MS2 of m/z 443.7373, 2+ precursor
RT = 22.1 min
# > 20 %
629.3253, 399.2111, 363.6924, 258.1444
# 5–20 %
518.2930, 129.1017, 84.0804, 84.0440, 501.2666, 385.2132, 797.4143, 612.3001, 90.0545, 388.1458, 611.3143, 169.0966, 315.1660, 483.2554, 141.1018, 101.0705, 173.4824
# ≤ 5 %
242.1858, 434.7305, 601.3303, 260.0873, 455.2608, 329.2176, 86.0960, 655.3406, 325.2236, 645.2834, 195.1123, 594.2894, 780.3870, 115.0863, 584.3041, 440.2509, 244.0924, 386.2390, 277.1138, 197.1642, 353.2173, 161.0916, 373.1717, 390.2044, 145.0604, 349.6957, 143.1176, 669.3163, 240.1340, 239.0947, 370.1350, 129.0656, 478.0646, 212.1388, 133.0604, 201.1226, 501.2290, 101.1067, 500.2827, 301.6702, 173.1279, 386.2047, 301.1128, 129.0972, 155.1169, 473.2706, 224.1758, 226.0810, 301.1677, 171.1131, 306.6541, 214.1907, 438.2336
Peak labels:
90.0545 → y1 +A
161.0916 → y2 +A
258.1444 → y3 +P
386.2047 → y4 +Q
501.2290 → y5 +D
645.2834 → y7 +SG
242.1858 → b2 +KL
329.2176 → b3 +S
386.2390 → b4 +G
501.2666 → b5 +D
629.3253 → b6 +Q
315.1660 → b6²⁺
363.6924 → b7²⁺ +P
797.4143 → b8 +A
399.2111 → b8²⁺
240.1340 → y3-H2O
224.1758 → b2-H2O
483.2554 → b5-H2O
611.3143 → b6-H2O
612.3001 → b6-NH3
306.6541 → b6-NH3²⁺
780.3870 → b8-NH3
390.2044 → b8-H2O²⁺
101.1067 → a1
214.1907 → a2
473.2706 → a5
601.3303 → a6
434.7305 → prec-H2O²⁺
141.1018 → internal-PA-CO
145.0604 → internal-SG
169.0966 → internal-PA
173.1279 → internal-LS-CO
201.1226 → internal-LS
244.0924 → internal-DQ
260.0873 → internal-SGD
301.1128 → internal-GDQ
373.1717 → internal-LSGD
388.1458 → internal-SGDQ
84.0440 → immonium Q-NH3
84.0804 → immonium K-NH3
86.0960 → immonium L/I
101.0705 → immonium Q
Best hit: KLSGDQPAA
Estimated confidence: firm
PTMs: none; Chemical formula: C37H63N11O14; Theoretical neutral mass: 885.4556 Da; Precursor mass error: +5.0 ppm; Bonds covered: 7 of 8; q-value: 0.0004; Source protein: Treacle protein (TCOF1, Q13428); Position in protein: 1348-1356; Neutral mass: 885.460 Da; Stretches of unproven order: K1-L2

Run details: The sample is from Homo sapiens. Sample conditions: run type: fraction series; strain: SK-N-MC expressing HLA-A*02:01; material: cells; health: Ewing sarcoma; treatment: interferon gamma; dose: 100 IU/mL; time: 24 h; extract: HLA class I peptides (bb7.2 immunoprecipitation); fraction: 8. Digestion: none; peptides measured without protease treatment. MS/MS on Orbitrap Fusion, fragmentation by HCD.